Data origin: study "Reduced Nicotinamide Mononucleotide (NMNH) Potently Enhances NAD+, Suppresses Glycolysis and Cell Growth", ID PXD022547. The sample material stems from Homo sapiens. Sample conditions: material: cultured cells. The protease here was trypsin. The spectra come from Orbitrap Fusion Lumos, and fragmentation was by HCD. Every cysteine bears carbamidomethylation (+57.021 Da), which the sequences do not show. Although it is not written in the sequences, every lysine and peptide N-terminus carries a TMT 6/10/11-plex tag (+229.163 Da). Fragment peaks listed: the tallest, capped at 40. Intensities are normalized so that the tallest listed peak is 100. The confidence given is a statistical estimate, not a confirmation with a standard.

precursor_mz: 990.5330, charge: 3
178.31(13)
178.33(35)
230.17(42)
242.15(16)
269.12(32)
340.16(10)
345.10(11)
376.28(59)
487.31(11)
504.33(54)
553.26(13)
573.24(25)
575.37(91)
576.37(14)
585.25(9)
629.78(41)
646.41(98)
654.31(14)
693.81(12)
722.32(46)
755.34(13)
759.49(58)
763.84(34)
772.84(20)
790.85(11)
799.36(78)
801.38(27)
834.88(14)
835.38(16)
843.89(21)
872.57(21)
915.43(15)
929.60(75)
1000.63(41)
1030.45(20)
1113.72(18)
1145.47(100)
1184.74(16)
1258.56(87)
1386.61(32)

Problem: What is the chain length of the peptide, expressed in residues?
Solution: Residue count: 24.

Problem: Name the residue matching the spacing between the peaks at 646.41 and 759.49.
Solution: For a gap of 113.08, the match is leucine or isoleucine (L/I), with residue mass 113.08.

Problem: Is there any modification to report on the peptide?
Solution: No, nothing to report.

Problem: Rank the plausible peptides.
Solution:
1. YCTFNDDIQGTAAVALAGLLAAQK, 0.99

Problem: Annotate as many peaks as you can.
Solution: 1145.47 b7+, 646.41 y4+, 575.37 y3+, 1258.56 b8+, 929.60 y7+, 376.28 y1+, 759.49 y5+, 504.33 y2+, 230.17 intact tag, 1000.63 y8+, 1386.61 b9+, 801.38 b4+, 872.57 y6+, 1030.45 b6+, 1113.72 y9+, 242.15 internal-IQ, 915.43 b5+, 654.31 b3+, 553.26 b2+, 487.31 y2-NH3+, 345.10 internal-NDD

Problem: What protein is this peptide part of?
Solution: NAD-dependent malic enzyme, mitochondrial (ME2, P23368), residues 273 to 296.

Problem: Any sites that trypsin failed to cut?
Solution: Count: 0.

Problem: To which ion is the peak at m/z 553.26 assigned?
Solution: The identity of the m/z 553.26 peak is b2+: the first 2 residues (YC), charge 1+.

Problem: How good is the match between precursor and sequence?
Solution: Against the calculated m/z of 990.5317, the error is +1.3 ppm.